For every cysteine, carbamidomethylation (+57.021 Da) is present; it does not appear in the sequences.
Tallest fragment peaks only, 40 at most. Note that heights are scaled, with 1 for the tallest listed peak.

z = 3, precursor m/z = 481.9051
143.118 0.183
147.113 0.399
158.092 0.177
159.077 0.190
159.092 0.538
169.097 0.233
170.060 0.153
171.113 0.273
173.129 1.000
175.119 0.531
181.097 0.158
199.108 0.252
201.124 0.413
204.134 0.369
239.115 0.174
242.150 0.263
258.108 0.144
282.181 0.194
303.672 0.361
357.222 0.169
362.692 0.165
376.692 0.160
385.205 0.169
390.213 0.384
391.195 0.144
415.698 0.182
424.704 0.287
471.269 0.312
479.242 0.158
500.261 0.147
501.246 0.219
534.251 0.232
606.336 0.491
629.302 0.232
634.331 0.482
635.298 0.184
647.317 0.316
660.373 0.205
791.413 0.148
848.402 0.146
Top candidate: SLRNYYEQWGK - secure
Chemical formula: C66H94N18O19; Calculated monoisotopic mass: 1442.6943 Da; Matched intensity: 51%; Cleavages seen: 8 of 10; Source protein: Heterogeneous nuclear ribonucleoproteins A2/B1 (HNRNPA2B1, A0A3Q2L4I4); Protein positions: 138-148; Organism: Equus caballus; Peptide ends: one end was not made by the enzyme
Matched peaks:
143.118 0.183 [unknown]
147.113 0.399 [y1]
158.092 0.177 [unknown]
159.077 0.190 [unknown]
159.092 0.538 [immonium W]
169.097 0.233 [unknown]
170.060 0.153 [unknown]
171.113 0.273 [unknown]
173.129 1.000 [a2]
175.119 0.531 [unknown]
181.097 0.158 [unknown]
199.108 0.252 [unknown]
201.124 0.413 [b2]
204.134 0.369 [y2]
239.115 0.174 [unknown]
242.150 0.263 [unknown]
258.108 0.144 [internal EQ]
282.181 0.194 [unknown]
303.672 0.361 [unknown]
357.222 0.169 [b3]
362.692 0.165 [unknown]
376.692 0.160 [unknown]
385.205 0.169 [unknown]
390.213 0.384 [y3]
391.195 0.144 [unknown]
415.698 0.182 [unknown]
424.704 0.287 [unknown]
471.269 0.312 [b4]
479.242 0.158 [unknown]
500.261 0.147 [y4-18]
501.246 0.219 [y4-17]
534.251 0.232 [unknown]
606.336 0.491 [a5]
629.302 0.232 [y5-18]
634.331 0.482 [b5]
635.298 0.184 [unknown]
647.317 0.316 [y5]
660.373 0.205 [unknown]
791.413 0.148 [unknown]
848.402 0.146 [unknown]

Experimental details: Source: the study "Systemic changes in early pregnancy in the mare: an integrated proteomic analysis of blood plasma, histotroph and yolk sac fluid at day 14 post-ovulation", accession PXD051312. The sample was obtained from Equus caballus. Digest: trypsin. Fragmentation used: HCD.